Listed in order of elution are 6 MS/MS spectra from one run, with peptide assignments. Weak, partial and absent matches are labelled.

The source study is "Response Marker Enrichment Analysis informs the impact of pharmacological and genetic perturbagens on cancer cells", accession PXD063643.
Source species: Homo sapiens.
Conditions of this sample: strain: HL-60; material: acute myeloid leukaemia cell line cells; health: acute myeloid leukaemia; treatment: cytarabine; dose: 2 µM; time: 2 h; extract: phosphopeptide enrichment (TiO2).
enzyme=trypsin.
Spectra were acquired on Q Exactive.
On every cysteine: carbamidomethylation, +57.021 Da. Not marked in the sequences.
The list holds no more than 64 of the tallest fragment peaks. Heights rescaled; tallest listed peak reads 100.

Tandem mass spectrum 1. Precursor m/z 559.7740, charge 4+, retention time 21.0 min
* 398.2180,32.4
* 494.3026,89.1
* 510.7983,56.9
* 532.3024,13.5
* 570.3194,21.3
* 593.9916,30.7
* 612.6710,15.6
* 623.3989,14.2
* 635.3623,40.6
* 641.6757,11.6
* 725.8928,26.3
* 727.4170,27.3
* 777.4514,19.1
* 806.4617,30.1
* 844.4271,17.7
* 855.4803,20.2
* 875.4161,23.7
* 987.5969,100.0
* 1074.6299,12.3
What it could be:
- SESGS(+79.97)PSAGGHSKPPHSPLVLK (30%)
- S(+79.97)ESGSPSAGGHSKPPHSPLVLK (15%)
- SES(+79.97)GSPSAGGHSKPPHSPLVLK (10%)
Precursor neutral mass: 2235.067 Da
Fragment ions under the best match: 494.3026 y9++, 570.3194 y17+++, 727.4170 y14++, 987.5969 y9

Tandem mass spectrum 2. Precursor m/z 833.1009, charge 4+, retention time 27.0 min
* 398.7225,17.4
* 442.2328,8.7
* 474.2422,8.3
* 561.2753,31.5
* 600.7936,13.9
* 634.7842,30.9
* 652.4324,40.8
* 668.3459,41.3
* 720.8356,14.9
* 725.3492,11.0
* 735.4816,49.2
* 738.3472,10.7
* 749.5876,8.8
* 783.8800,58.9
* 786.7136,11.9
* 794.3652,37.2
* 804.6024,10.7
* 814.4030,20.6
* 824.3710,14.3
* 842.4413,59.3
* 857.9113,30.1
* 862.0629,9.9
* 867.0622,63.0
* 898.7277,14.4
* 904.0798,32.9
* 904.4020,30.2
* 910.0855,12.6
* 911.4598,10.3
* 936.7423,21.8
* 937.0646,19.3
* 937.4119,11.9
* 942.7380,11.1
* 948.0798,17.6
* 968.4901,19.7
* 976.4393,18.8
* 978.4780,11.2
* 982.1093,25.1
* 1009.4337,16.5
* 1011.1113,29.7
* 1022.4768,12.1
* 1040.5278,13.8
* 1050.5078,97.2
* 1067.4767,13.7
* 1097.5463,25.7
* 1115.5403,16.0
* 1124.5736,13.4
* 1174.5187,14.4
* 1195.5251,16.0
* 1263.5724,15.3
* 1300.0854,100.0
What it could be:
- NSSTDQGS(+79.97)DEEGSLQKEQESAMDKHNLER (50%)
- NS(+79.97)STDQGSDEEGSLQKEQESAMDKHNLER (15%)
- NSS(+79.97)TDQGSDEEGSLQKEQESAMDKHNLER (10%)
- NSST(+79.97)DQGSDEEGSLQKEQESAMDKHNLER (10%)
Species: Homo sapiens; Precursor neutral mass: 3328.374 Da
Fragment ions under the best match: 398.7225 y6++, 600.7936 y10++, 668.3459 y5, 720.8356 y12-NH3++, 786.7136 y20+++, 857.9113 y14++, 911.4598 y7, 978.4780 y16++, 1009.4337 b27+++, 1050.5078 y18++, 1300.0854 y23-H3PO4++

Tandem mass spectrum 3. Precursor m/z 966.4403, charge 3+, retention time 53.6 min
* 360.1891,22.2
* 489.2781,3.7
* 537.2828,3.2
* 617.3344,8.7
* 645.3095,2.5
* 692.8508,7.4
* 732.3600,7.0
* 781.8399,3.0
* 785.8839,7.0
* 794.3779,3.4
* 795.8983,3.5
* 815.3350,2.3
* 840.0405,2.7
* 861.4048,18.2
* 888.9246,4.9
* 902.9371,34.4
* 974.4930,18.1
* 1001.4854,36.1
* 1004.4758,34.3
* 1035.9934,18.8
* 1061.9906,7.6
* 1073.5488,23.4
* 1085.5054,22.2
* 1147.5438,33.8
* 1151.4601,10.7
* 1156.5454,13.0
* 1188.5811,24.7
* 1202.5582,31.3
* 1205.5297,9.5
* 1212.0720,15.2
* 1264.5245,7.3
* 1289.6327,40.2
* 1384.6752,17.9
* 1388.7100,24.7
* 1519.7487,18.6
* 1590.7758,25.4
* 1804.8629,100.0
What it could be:
- M(+15.99)VIQGPSS(+79.97)PQGEAMVTDVLEDQKEGR (95%)
Calculated mass: 2896.2984 Da; Error: +0.2 ppm; Species: Homo sapiens; Precursor neutral mass: 2896.299 Da
Fragment ions: 360.1891 b3, 489.2781 y4, 537.2828 y9++, 617.3344 y5, 645.3095 y11++, 732.3600 y6, 795.8983 y14++, 861.4048 y7, 888.9246 y16++, 974.4930 y8, 1001.4854 y18++, 1035.9934 y19-H3PO4++, 1073.5488 y9, 1156.5454 y22-H3PO4++, 1188.5811 y10, 1205.5297 y22++, 1289.6327 y11, 1388.7100 y12, 1519.7487 y13, 1590.7758 y14

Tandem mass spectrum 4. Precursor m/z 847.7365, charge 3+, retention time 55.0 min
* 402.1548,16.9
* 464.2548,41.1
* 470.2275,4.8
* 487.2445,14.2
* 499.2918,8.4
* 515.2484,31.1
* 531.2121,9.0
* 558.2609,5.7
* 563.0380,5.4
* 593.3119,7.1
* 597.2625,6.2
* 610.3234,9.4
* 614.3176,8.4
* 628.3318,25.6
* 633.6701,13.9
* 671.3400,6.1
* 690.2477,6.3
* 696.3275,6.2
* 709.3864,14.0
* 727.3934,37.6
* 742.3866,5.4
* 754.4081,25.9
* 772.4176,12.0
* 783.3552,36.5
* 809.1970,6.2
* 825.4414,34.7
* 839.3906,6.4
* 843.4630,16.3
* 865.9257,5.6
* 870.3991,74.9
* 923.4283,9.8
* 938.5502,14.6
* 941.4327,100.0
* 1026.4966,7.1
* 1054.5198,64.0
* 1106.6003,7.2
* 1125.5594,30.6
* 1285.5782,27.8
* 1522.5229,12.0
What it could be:
- TDQGILVTNQDACALASSVSS(+79.97)PVK (75%)
- TDQGILVTNQDACALASSVS(+79.97)SPVK (20%)
Species: Homo sapiens; Precursor neutral mass: 2540.188 Da
Fragment ions under the best match: 402.1548 b4, 499.2918 y5-H3PO4, 515.2484 b5, 597.2625 y5, 610.3234 b6-H2O, 628.3318 b6, 696.3275 y6, 709.3864 b7-H2O, 727.3934 b7, 772.4176 y8-H3PO4, 783.3552 y7, 843.4630 y9-H3PO4, 870.3991 y8, 923.4283 y9-H2O, 941.4327 y9, 1054.5198 y10, 1125.5594 y11, 1285.5782 y12

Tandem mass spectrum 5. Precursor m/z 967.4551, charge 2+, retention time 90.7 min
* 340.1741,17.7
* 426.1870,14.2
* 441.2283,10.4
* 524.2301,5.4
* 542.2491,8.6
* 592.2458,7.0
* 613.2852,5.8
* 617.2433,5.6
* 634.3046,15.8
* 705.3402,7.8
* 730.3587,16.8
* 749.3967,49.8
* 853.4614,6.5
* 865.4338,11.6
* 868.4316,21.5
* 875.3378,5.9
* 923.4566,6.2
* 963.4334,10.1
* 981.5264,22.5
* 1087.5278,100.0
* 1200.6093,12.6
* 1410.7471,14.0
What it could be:
- MGS(+79.97)PAPLLPGDLLGGGSDSI (90%)
Calculated mass: 1932.8904 Da; Error: +2.7 ppm; Species: Homo sapiens; Precursor neutral mass: 1932.896 Da
Fragment ions: 705.3402 y8, 749.3967 b8-H3PO4, 1087.5278 y12, 1200.6093 y13, 1410.7471 y15

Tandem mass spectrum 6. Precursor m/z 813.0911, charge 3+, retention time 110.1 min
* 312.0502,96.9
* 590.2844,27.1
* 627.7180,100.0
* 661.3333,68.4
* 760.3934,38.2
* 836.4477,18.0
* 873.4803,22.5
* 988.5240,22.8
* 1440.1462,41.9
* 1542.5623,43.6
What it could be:
- SASLLS(+79.97)LQTELLLDLVAEAQSR (20%)
- S(+79.97)ASLLSLQTELLLDLVAEAQSR (15%)
- SAS(+79.97)LLSLQTELLLDLVAEAQSR (15%)
- SASLLSLQT(+79.97)ELLLDLVAEAQSR (5%)
Precursor neutral mass: 2436.251 Da
Fragment ions under the best match: 590.2844 y5, 661.3333 y6, 760.3934 y7, 873.4803 y8, 988.5240 y9